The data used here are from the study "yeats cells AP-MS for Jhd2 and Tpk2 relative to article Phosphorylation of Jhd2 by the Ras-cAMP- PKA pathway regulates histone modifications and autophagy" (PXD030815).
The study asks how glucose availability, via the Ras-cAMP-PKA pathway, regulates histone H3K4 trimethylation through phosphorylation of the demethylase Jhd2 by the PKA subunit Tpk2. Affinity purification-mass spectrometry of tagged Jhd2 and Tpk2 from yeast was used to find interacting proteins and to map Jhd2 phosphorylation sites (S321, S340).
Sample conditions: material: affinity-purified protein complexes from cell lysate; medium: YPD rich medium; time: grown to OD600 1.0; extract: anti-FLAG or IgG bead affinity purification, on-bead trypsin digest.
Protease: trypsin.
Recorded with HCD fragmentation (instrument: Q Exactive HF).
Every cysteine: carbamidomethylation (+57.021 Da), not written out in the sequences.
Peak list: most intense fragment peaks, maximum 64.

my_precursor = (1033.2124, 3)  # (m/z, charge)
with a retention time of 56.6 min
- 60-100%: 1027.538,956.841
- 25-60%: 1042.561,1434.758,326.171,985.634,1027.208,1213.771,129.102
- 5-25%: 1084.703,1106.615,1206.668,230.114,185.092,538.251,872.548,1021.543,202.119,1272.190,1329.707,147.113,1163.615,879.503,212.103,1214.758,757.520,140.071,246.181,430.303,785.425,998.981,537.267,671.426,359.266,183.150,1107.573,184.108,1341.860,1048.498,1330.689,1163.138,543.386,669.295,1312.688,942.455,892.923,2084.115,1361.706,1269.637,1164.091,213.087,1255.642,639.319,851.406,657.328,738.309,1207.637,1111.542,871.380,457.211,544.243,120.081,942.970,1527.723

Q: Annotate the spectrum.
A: p-NH3+++ at 1027.54, y19++ at 1042.56, y26++ at 1434.76, PID internal at 326.17, y9 at 985.63, p-H2O+++ at 1027.21, y1-H2O at 129.10, y10 at 1084.70, y20++ at 1106.62, y22++ at 1206.67, b2 at 230.11, b5-NH3 at 538.25, y8 at 872.55, a2 at 202.12, y23++ at 1272.19, y24++ at 1329.71, y1 at 147.11, y16++ at 879.50, b2-H2O at 212.10, y7 at 757.52, y2 at 246.18, y4 at 430.30, b5-H2O at 537.27, y12++ at 671.43, y3 at 359.27, b19-NH3++ at 1048.50, y21++ at 1163.14, y5 at 543.39, b6-NH3 at 669.30, y19 at 2084.12, b23-NH3++ at 1269.64, b2-NH3 at 213.09, PIDMSL internal at 657.33, PIDM internal at 457.21, PIDMS internal at 544.24, b17++ at 942.97

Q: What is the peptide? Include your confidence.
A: QTPIDMSLKPNDAESEKEVIDTILALVK
Confidence: 99%
Competing matches: none